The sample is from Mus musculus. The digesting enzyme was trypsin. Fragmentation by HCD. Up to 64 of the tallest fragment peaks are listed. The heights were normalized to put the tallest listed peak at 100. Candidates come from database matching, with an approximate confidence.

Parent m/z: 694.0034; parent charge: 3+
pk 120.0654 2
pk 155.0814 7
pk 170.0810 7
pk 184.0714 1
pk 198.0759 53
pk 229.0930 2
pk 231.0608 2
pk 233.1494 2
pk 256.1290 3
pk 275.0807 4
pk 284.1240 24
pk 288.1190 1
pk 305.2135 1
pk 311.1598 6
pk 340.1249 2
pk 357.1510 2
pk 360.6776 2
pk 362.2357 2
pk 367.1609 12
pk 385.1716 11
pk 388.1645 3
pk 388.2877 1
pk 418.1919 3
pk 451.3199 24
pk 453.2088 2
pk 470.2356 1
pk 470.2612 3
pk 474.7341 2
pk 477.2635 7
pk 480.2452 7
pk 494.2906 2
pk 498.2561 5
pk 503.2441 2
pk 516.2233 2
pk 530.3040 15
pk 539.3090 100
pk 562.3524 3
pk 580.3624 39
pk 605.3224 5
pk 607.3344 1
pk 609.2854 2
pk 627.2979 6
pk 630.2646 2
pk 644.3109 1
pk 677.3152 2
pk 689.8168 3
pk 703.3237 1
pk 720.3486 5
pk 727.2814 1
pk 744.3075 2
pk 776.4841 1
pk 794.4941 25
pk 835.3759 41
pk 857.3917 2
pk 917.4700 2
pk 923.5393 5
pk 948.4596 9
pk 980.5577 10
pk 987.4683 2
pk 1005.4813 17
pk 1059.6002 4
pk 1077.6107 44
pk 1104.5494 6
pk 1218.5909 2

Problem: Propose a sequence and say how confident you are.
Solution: (+304.21)-GDQDDLGVNC(+57.02)LQNNLT
Certainty: 99%

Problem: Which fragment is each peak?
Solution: 120.0654 (y1); 233.1494 (y2); 362.2357 (b1); 477.2635 (b2); 605.3224 (b3); 720.3486 (b4); 835.3759 (b5); 948.4596 (b6); 1005.4813 (b7); 1104.5494 (b8); 1218.5909 (b9); 703.3237 (b4-NH3); 987.4683 (b7-H2O); 305.2135 (tag ion)

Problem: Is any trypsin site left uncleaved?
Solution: The peptide contains none.

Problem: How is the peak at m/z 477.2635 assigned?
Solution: m/z 477.2635 is labelled b2, which refers to the first 2 residues (GD), charge 1+.